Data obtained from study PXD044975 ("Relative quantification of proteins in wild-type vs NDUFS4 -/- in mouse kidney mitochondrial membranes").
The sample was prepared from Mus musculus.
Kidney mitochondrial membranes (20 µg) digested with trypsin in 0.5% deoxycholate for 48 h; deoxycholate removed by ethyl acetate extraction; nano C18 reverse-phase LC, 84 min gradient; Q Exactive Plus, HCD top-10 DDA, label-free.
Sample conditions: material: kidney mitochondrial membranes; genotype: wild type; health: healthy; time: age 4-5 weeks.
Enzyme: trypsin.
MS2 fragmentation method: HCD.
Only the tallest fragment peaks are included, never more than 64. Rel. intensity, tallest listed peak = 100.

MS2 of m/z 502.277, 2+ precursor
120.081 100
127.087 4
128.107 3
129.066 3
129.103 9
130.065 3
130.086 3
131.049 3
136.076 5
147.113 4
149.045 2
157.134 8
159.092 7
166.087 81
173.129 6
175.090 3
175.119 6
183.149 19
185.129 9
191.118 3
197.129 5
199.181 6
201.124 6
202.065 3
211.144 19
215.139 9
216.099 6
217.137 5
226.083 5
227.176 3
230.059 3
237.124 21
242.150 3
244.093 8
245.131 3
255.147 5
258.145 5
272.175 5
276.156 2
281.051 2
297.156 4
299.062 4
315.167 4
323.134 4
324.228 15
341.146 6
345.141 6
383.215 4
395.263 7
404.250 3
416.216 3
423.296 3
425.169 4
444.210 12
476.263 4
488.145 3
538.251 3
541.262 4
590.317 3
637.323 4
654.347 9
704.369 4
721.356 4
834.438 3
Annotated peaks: 120.08: imm F | 166.09: y1+ | 237.12: y2+ | 211.14: PI internal | 183.15: PI-CO internal | 324.23: PIL internal | 444.21: b4+ | 654.35: b6+ | 185.13: LA internal | 157.13: LA-CO internal | 244.09: NE internal | 395.26: PILA internal | 341.15: NEP internal | 199.18: IL-CO internal | 216.10: TN internal | 201.12: b2+ | 345.14: TNE internal | 173.13: a2+ | 226.08: NE-H2O internal | 297.16: b3-H2O+ | 541.26: b5+ | 315.17: b3+ | 323.13: NEP-H2O internal | 637.32: b6-NH3+ | 227.18: IL internal | 416.22: a4+
Top candidate: VTNEPILAF
Conf.: high
Matched intensity: 72% | Bonds covered: 7 of 8 | Protein match: Delta-1-pyrroline-5-carboxylate dehydrogenase, mitochondrial (Aldh4a1, Q8CHT0) | Protein positions: 31-39 | Protein's organism: Mus musculus | Measured neutral mass: 1002.539 Da | Specificity: one end was not made by the enzyme | Order not fixed by the main ion series: V1-T2